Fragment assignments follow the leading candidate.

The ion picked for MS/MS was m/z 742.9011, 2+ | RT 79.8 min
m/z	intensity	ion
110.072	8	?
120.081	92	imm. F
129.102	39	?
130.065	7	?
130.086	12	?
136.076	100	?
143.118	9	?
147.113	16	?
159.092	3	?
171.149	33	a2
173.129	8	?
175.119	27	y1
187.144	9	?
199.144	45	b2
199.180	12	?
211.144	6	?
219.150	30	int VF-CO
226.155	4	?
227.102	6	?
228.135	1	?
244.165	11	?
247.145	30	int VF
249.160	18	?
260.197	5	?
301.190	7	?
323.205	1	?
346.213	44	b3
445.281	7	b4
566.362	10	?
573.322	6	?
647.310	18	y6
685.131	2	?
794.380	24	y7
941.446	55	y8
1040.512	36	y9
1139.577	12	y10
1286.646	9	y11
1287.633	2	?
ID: VVFVVFFSGEQAR
Probability correct: 99%
Bonds covered: 7 of 12
Measured neutral mass: 1483.788 Da

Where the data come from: Species sampled: Arabidopsis thaliana. Protein digestion was performed with trypsin. Tandem mass spectra were obtained on Q Exactive.